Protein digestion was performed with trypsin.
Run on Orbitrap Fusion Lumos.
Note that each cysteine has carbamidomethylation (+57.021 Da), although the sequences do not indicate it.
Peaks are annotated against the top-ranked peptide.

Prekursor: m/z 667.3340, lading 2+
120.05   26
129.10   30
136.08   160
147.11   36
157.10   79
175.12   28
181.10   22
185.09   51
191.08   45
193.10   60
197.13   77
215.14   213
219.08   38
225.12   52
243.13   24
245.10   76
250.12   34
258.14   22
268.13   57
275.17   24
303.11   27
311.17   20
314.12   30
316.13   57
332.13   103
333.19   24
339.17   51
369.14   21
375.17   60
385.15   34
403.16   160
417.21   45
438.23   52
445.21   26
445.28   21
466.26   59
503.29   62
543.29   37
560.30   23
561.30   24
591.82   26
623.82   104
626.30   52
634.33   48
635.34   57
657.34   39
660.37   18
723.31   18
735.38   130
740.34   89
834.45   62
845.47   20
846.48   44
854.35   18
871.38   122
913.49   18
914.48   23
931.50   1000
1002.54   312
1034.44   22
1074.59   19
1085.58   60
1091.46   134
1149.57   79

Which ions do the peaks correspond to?
175.12: y1 +R, 333.19: y3 +AS, 503.29: y5 +GL, 634.33: y6 +M, 735.38: y7 +T, 834.45: y8 +V, 931.50: y9 +P, 466.26: y9^2, 1002.54: y10 +A, 1149.57: y11 +M(+15.99), 623.82: y12^2 +P, 185.09: b2 +SP, 332.13: b3 +M(+15.99), 403.16: b4 +A, 913.49: y9-H2O, 914.48: y9-NH3, 1085.58: y11-CH4SO, 591.82: y12-CH4SO^2, 268.13: b3-CH4SO, 314.12: b3-H2O, 339.17: b4-CH4SO, 385.15: b4-H2O, 157.10: a2, 375.17: a4, 635.34: prec-CH4SO^2, 191.08: int. M(+15.99)A-CO, 197.13: int. PV, 219.08: int. M(+15.99)A, 245.10: int. PM(+15.99), 316.13: int. PM(+15.99)A

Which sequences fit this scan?
1) SPM(+15.99)APVTMGLASR: 0.99
Probable second peptide in the scan: EIGYMNGMYQK [z=2] - 147.11: y1, 243.13: b2, 275.17: y2, 438.23: y3, 626.30: y5, 740.34: y6, 871.38: y7, 1034.44: y8, 1091.46: y9